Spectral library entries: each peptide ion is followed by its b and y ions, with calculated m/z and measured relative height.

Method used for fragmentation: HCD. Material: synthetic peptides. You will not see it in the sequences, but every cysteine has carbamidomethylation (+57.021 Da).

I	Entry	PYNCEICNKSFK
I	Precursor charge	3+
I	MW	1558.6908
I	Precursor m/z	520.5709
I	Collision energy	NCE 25
(147.113 13) = y1
(255.158 1) = y4²⁺
(261.123 18) = b2
(294.181 4) = y2
(312.179 2) = y5²⁺
(375.166 12) = b3
(381.213 8) = y3
(392.195 11) = y6²⁺
(448.737 22) = y7²⁺
(509.308 4) = y4
(513.258 3) = y8²⁺
(535.197 9) = b4
(590.250 1) = b9²⁺
(593.273 16) = y9²⁺
(623.351 14) = y5
(633.766 8) = b10²⁺
(650.295 100) = y10²⁺
(664.240 32) = b5
(707.300 4) = b11²⁺
(731.826 85) = y11²⁺
(777.324 9) = b6
(783.382 29) = y6
(896.466 7) = y7
(937.354 1) = b7
(1025.508 3) = y8
(1051.397 1) = b8
(1185.539 1) = y9

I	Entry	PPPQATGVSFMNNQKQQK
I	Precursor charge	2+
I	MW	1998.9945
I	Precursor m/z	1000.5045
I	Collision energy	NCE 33
(195.113 19) = b2
(275.171 4) = y2
(403.230 5) = y3
(420.224 5) = b4
(491.261 6) = b5
(748.399 8) = b8
(773.426 6) = y6
(790.896 5) = y14²⁺
(854.925 7) = y15²⁺
(863.422 8) = b16²⁺
(887.469 6) = y7
(903.452 35) = y16²⁺
(927.452 5) = b17²⁺
(951.978 100) = y17²⁺
(1018.510 5) = y8
(1252.610 17) = y10
(1805.896 4) = y16

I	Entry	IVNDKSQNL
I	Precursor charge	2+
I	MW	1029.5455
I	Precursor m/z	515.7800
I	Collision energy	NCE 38
(132.102 24) = y1
(213.160 83) = b2
(246.145 14) = y2
(327.203 12) = b3
(461.235 14) = y4
(589.330 40) = y5
(704.357 29) = y6
(818.400 100) = y7
(917.469 23) = y8

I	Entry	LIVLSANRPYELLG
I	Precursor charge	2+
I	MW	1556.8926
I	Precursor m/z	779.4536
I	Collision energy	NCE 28
(189.123 22) = y2
(227.175 100) = b2
(302.207 6) = y3
(326.244 69) = b3
(431.250 1) = y4
(434.274 2) = b8²⁺
(439.328 14) = b4
(482.801 1) = b9²⁺
(526.360 6) = b5
(564.332 3) = b10²⁺
(597.397 2) = b6
(616.835 1) = y11²⁺
(628.854 69) = b11²⁺
(666.370 1) = y12²⁺
(685.396 25) = b12²⁺
(691.366 6) = y6
(711.440 1) = b7
(741.938 3) = b13²⁺
(847.467 5) = y7
(867.541 20) = b8
(961.510 13) = y8
(1032.547 17) = y9
(1119.579 49) = y10
(1127.657 5) = b10
(1232.663 31) = y11
(1256.700 43) = b11
(1331.732 26) = y12
(1369.784 31) = b12

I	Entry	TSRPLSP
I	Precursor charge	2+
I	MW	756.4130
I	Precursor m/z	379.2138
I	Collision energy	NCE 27
(116.071 100) = y1
(189.087 3) = b2
(203.103 26) = y2
(221.624 1) = b4²⁺
(278.166 3) = b5²⁺
(321.682 6) = b6²⁺
(345.188 14) = b3
(413.239 1) = y4
(442.241 2) = b4
(555.325 37) = b5
(569.341 7) = y5
(642.357 69) = b6
(656.373 10) = y6

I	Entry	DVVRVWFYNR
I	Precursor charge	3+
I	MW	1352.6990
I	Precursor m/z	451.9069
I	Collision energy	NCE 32
(175.119 9) = y1
(215.103 7) = b2
(226.616 1) = y3²⁺
(235.640 1) = b4²⁺
(289.162 5) = y2
(300.150 1) = y4²⁺
(314.171 1) = b3
(378.214 1) = b6²⁺
(451.748 1) = b7²⁺
(452.225 26) = y3
(470.272 7) = b4
(520.775 10) = y7²⁺
(569.341 6) = b5
(570.309 100) = y8²⁺
(599.294 19) = y4
(619.843 3) = y9²⁺
(755.420 5) = b6
(785.373 6) = y5
(884.441 6) = y6
(902.488 1) = b7

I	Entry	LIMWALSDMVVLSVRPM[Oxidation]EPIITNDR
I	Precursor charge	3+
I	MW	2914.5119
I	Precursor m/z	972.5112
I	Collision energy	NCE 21
(175.119 19) = y1
(227.175 100) = b2
(358.216 55) = b3
(544.295 26) = b4
(615.332 59) = b5
(679.348 16) = y11²⁺
(728.416 32) = b6
(728.882 11) = y12²⁺
(772.398 55) = y13²⁺
(815.448 12) = b7
(828.941 30) = y14²⁺
(878.475 40) = y15²⁺
(928.009 17) = y16²⁺
(930.475 18) = b8
(993.529 18) = y17²⁺
(1051.043 57) = y18²⁺
(1094.559 85) = y19²⁺
(1151.101 74) = y20²⁺
(1186.619 90) = y21²⁺
(1279.659 28) = y22²⁺
(1345.179 22) = y23²⁺